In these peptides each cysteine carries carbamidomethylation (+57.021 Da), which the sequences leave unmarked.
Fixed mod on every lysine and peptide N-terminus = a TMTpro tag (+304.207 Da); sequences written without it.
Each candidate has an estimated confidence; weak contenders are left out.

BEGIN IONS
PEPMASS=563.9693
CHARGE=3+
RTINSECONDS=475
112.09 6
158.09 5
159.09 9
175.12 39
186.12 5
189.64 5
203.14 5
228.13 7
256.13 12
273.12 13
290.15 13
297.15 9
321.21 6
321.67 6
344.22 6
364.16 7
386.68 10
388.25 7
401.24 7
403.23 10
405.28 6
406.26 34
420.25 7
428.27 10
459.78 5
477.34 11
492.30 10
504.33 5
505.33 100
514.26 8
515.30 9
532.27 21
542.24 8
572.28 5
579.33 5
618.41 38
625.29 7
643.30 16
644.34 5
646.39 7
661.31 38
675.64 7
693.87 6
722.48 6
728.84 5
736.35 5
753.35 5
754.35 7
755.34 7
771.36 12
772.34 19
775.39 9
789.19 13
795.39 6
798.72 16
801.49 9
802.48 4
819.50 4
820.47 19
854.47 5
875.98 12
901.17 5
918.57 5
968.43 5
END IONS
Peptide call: TVLSNVQ(-nh3)EELDR
Conf.: uncertain, 45%
Next best: TVLSN(-nh3)VQEELDR (outside chance, 25%)
Annotation under the best match: 175.12 [y1], 290.15 [y2], 403.23 [y3], 532.27 [y4], 661.31 [y5], 772.34 [y6], 386.68 [y6^2+], 406.26 [b1], 505.33 [b2], 618.41 [b3], 158.09 [y1-17], 273.12 [y2-17], 514.26 [y4-18], 643.30 [y5-18], 968.43 [y8-17], 477.34 [a2], 112.09 [R-17 immonium]

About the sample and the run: Sample from Homo sapiens. Experimental condition: run type: fraction series; material: spinal cord tissue; extract: high-pH reversed-phase peptide fraction; fraction: 56. The digesting enzyme was trypsin. MS2 spectra: HCD, acquired on Orbitrap Astral.